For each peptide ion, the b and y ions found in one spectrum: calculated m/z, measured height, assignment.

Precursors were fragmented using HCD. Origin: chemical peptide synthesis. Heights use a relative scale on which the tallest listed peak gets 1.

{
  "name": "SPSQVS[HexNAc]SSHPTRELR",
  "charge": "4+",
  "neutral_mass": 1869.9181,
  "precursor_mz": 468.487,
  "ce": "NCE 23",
  "productMz": [185.092,272.124,288.203,386.227,400.183,454.757,498.273,499.251,541.789,686.844],
  "i": [1.00,0.13,0.34,0.25,0.51,0.22,0.24,0.54,0.44,0.25],
  "ion": ["b2","b3","y2","y6^2","b4","y7^2","y8^2","b5","y9^2","y10^2"]
}

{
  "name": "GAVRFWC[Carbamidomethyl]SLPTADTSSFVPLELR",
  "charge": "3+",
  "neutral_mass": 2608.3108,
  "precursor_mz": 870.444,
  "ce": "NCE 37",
  "productMz": [129.066,175.119,228.134,288.203,314.195,359.195,384.235,417.246,439.211,482.727,530.330,531.304,539.269,627.382,717.383,718.375,726.451,873.519,877.414,960.551,964.446,1047.583,1077.530,1148.631,1263.658,1275.630,1276.652,1334.695,1346.667,1435.743,1461.694,1532.796],
  "i": [0.01,0.18,0.03,0.35,0.05,0.02,0.09,0.06,0.02,0.04,0.03,0.04,0.01,1.00,0.10,0.03,0.31,0.28,0.08,0.32,0.31,0.37,0.60,0.22,0.15,0.04,0.02,0.09,0.03,0.05,0.05,0.13],
  "ion": ["b2","y1","b3","y2","y5^2","b6^2","b4","y3","b7^2","b8^2","y4","b5","b9^2","y5","b6","y13^2","y6","y7","b7","y8","b8","y9","b9","y10","y11","b11","y22^2","y12","b12","y13","b13","y14"]
}

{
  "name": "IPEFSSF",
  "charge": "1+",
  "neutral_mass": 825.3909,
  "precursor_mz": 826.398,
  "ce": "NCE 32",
  "productMz": [166.086,211.144,253.118,340.150,340.187,487.255,574.287,661.319,713.314],
  "i": [0.09,0.53,0.34,0.12,1.00,0.42,0.20,0.11,0.97],
  "ion": ["y1","b2","y2","y3","b3","b4","b5","b6","y6"]
}

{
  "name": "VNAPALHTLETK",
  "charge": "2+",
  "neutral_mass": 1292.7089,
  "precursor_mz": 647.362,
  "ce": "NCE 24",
  "productMz": [147.113,214.119,248.160,285.156,377.203,490.287,505.287,540.806,566.330,591.335,597.828,703.389,728.394,804.436,841.478,912.515,917.520,1009.568,1046.563,1080.605,1147.611,1194.648],
  "i": [0.07,0.55,0.27,0.49,0.05,0.03,0.75,0.67,0.05,0.10,0.29,0.05,0.17,0.04,0.08,0.07,0.04,1.00,0.19,0.26,0.05,0.03],
  "ion": ["y1","b2","y2","b3","y3","y4","y9^2","y10^2","b6","y5","y11^2","b7","y6","b8","y7","y8","b9","y9","b10","y10","b11","y11"]
}

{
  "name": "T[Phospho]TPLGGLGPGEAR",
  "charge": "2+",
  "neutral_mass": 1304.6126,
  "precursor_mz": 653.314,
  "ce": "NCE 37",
  "productMz": [175.119,246.156,432.220,463.756,512.283,529.273,562.807,586.294,699.378,756.400,813.421,926.505,1023.558,1124.606],
  "i": [0.07,0.17,0.01,0.01,0.19,0.15,0.02,0.40,0.13,0.26,1.00,0.68,0.37,0.05],
  "ion": ["y1","y2","y4","y10^2","y11^2","y5","y12^2","y6","y7","y8","y9","y10","y11","y12"]
}

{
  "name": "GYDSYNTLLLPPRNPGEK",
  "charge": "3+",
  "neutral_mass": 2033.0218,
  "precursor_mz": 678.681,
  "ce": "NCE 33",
  "productMz": [147.113,221.092,336.119,423.151,430.230,447.743,504.285,560.827,617.369,667.893,700.374,724.915,797.426,806.446,849.962,894.479,907.476,1007.563,1120.647,1233.731],
  "i": [0.05,0.19,0.09,0.03,0.05,0.20,0.04,0.02,0.04,0.05,0.04,0.07,0.08,0.05,0.05,1.00,0.08,0.22,0.17,0.05],
  "ion": ["y1","b2","b3","b4","y4","y8^2","y9^2","y10^2","y11^2","y12^2","y6","y13^2","y7","y14^2","y15^2","y8","y16^2","y9","y10","y11"]
}

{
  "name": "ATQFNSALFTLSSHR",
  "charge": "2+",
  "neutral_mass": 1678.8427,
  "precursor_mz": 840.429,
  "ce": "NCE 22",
  "productMz": [175.119,301.151,312.178,399.210,448.219,486.242,599.326,690.357,700.374,720.331,754.386,804.910,833.415,847.442,960.526,980.484,1031.563,1081.531,1118.595,1232.638,1281.647,1379.707,1505.738],
  "i": [0.29,0.25,0.17,0.31,0.31,0.65,0.22,0.32,0.59,0.27,0.66,0.23,0.27,1.00,0.58,0.21,0.46,0.15,0.62,0.71,0.13,0.56,0.14],
  "ion": ["y1","b3","y2","y3","b4","y4","y5","y12^2","y6","b7","y13^2","y14^2","b8","y7","y8","b9","y9","b10","y10","y11","b12","y12","b14"]
}

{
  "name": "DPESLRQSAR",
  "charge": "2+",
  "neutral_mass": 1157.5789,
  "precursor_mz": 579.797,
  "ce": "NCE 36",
  "productMz": [175.119,213.087,409.236,461.247,522.283],
  "i": [0.05,0.01,0.07,0.02,1.00],
  "ion": ["y1","b2","y7^2","y4","y9^2"]
}

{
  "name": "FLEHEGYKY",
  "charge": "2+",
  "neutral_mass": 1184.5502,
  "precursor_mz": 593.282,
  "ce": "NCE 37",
  "productMz": [182.081,261.160,310.176,398.685,463.206,527.261,530.261,656.304,659.304,713.325,796.362,876.389,925.405,1004.484,1038.489],
  "i": [1.00,0.65,0.74,0.21,0.07,0.49,0.34,0.54,0.39,0.94,0.65,0.46,0.49,0.06,0.18],
  "ion": ["y1","b2","y2","y6^2","y7^2","b4","y4","b5","y5","b6","y6","b7","y7","b8","y8"]
}

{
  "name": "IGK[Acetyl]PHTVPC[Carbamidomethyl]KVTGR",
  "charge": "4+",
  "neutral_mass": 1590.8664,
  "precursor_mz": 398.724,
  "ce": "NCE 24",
  "productMz": [171.113,175.119,216.632,232.140,280.679,288.169,333.188,341.218,385.541,388.227,409.221,417.892,432.257,458.755,474.594,493.601,509.279,560.352,577.809,626.335,720.382,775.446,817.435,1017.551],
  "i": [0.01,0.01,0.01,0.02,0.01,0.03,0.16,0.02,0.03,0.01,0.19,0.35,0.17,0.01,0.09,1.00,0.04,0.04,0.07,0.57,0.01,0.03,0.08,0.04],
  "ion": ["b2","y1","y4^2","y2","y5^2","b5^2","y3","b3","y10^3","b7^2","y7^2","y11^3","y4","y8^2","y12^3","y13^3","y9^2","y5","y10^2","y11^2","y6","b7","y7","y9"]
}